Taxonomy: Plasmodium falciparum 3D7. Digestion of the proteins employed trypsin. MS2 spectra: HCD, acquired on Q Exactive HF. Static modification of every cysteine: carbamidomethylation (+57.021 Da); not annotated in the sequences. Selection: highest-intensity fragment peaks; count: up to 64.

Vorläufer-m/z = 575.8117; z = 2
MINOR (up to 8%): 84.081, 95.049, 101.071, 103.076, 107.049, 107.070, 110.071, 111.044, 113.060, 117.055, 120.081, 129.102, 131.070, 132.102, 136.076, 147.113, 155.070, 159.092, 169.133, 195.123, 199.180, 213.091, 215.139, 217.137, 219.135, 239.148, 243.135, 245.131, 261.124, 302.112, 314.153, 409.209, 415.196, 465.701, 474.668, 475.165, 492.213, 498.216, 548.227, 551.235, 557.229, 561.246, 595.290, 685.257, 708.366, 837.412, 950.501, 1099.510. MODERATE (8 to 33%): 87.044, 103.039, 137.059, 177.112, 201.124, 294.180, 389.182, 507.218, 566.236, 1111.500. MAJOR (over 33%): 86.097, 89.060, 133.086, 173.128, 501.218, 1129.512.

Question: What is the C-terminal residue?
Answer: K, lysine.

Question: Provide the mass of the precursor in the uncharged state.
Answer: By the relation M = (m/z − 1.00728) × 2, M is 1149.609 Da.

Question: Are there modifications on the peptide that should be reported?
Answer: None to report.

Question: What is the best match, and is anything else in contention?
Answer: SLIEIWDFK (confidence 99%)

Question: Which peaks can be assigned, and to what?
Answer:
K-NH3 immonium	84.081
L/I immonium	86.097
F immonium	120.081
y1-H2O+	129.102
y1+	147.113
W immonium	159.092
a2+	173.128
b2+	201.124
y2+	294.180
y3+	409.209
internal IWD	415.196
y4+	595.290
y5+	708.366
y6+	837.412
y7+	950.501

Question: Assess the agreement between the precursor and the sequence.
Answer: theoretical_mz=575.8108; error=+1.6 ppm.